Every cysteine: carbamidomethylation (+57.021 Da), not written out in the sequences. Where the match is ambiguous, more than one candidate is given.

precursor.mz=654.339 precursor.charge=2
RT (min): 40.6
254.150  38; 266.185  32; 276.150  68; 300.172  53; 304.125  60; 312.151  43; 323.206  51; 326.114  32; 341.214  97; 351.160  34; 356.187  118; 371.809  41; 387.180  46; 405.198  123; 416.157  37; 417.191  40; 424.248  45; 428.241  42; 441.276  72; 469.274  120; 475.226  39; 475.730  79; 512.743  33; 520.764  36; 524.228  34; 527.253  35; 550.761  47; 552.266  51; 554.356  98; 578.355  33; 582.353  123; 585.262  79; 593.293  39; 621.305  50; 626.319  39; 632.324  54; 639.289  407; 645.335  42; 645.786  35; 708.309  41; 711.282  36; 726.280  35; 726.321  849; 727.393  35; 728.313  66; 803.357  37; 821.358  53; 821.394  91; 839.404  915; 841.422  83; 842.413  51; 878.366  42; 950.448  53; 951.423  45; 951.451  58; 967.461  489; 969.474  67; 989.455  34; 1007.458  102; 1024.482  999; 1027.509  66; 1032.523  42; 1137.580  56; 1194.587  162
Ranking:
#1 LGIGQISSFEEK [secure, 99%]
Modifications: none
Elemental formula: C58H94N14O20
Monoisotopic mass: 1306.6769 Da
Share of listed intensity explained: 74%
Bonds covered: 9 of 11
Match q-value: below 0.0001
Residues the ladder does not order: G2-I3, E11-K12
Fragment matches:
y2: 276.150
y3: 405.198
y4: 552.266
y5: 639.289
y6: 726.321
y7: 839.404
y8: 967.461
y9: 1024.482
y9++: 512.743
y11: 1194.587
b4: 341.214
b5: 469.274
b6: 582.353
b10: 1032.523
y3-H2O: 387.180
y6-H2O: 708.309
y7-H2O: 821.394
y8-H2O++: 475.226
y9-NH3: 1007.458
b3-H2O: 266.185
b4-H2O: 323.206
a5: 441.276
a6: 554.356
prec-H2O++: 645.335
internal-GIGQ: 356.187

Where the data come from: Sample details: organism: Macaca fascicularis; material: sperm. The enzyme used for digestion was trypsin. MS used: timsTOF Pro.